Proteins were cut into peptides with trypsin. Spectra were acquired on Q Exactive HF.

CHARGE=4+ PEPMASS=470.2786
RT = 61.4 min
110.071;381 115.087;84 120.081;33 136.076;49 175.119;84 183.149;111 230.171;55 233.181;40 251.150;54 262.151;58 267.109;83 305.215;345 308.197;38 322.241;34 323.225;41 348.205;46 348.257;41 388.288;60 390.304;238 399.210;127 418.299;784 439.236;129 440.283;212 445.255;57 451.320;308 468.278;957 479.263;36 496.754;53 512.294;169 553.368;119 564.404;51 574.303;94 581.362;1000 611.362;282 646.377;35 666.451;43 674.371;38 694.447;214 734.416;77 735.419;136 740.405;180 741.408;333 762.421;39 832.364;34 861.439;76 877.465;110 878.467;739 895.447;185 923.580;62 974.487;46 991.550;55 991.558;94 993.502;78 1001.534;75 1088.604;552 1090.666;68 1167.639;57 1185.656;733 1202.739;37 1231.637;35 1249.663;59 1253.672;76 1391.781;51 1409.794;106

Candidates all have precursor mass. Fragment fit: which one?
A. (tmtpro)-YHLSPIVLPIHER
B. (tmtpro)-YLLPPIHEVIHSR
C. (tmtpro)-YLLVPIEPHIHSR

Result: B, (tmtpro)-YLLPPIHEVIHSR. Matched b and y ions by option: 2 for A, 11 for B and 7 for C.

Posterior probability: 0.99
Fragment ions:
* 175.119 = y1
* 262.151 = y2
* 399.210 = y3
* 512.294 = y4
* 611.362 = y5
* 740.405 = y6
* 877.465 = y7
* 439.236 = y7++
* 468.278 = b1
* 581.362 = b2
* 694.447 = b3
* 440.283 = a1
* 553.368 = a2
* 666.451 = a3
* 308.197 = LPP internal
* 348.205 = PIH internal
* 445.255 = PPIH internal
* 479.263 = IHEV internal
* 574.303 = PPIHE internal
* 110.071 = Imm-H
* 136.076 = Imm-Y
* 305.215 = whole tag